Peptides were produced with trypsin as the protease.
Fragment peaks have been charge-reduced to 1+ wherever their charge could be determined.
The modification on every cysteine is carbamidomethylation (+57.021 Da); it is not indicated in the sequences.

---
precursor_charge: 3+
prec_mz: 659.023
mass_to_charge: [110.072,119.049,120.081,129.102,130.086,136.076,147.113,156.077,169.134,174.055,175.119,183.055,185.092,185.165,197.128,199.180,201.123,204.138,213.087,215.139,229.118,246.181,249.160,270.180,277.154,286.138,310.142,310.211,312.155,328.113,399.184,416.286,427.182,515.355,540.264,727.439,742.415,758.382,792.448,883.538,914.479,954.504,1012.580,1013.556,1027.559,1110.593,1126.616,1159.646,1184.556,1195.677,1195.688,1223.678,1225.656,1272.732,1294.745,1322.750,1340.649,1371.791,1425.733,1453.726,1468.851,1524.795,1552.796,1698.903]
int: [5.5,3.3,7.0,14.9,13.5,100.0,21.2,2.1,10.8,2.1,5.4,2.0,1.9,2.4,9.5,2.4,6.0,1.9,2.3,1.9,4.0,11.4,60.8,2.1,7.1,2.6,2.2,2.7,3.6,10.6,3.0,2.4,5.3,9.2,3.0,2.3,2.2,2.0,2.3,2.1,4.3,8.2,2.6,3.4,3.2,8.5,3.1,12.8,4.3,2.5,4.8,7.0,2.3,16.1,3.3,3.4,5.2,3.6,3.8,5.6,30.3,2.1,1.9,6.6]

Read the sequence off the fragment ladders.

Charge 3+ and m/z 659.023 put the neutral mass of the precursor at 1974.047 Da.

Take water plus a proton (19.018) as the start and read the y series from the C-terminus:
y1 147.113: +128.095 = K
y2 246.181: +99.068 = V
y4 416.286: +170.105 = tentatively A + V, or G + L/I, order unknown
y5 515.355: +99.069 = V
y7 727.439: +212.084 = tentatively D + P, order unknown
y8 883.538: +156.099 = R
y9 1012.580: +129.042 = E
y10 1159.646: +147.066 = F
y11 1272.732: +113.086 = L/I
y12 1371.791: +99.059 = V
y13 1468.851: +97.060 = P
y15 1698.903: +230.052 = possibly D + D
What remains between the final y ion and the whole peptide (MH+)? 276.15 = tentatively L/I + Y, order unknown

Result: <276.15><230.052>PVLFER<212.084>V<170.105>VK, incomplete where a mass is shown. Any L could be I.

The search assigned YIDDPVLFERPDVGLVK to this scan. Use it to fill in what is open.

276.15: YI, 276.147 by calculation
230.052: DD, 230.054 by calculation
212.084: PD, 212.080 by calculation
170.105: GL, 170.106 by calculation
Peptide mass: 1974.046 Da (calculated).

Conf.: 0.99
Ions assigned:
147.113  y1+
246.181  y2+
416.286  y4+
515.355  y5+
727.439  y7+
883.538  y8+
1012.580  y9+
1159.646  y10+
1272.732  y11+
1371.791  y12+
1468.851  y13+
792.448  y14++
1698.903  y15+
277.154  b2+
129.102  y1-H2O+
130.086  y1-NH3+
249.160  a2+
169.134  internal PV-CO
185.092  internal DP-CO
197.128  internal PV
201.123  internal ID-CO
213.087  internal DP
229.118  internal ID
270.180  internal VGL
310.211  internal PVL
312.155  internal DPV
328.113  internal DDP
427.182  internal DDPV
120.081  imm(F)
136.076  imm(Y)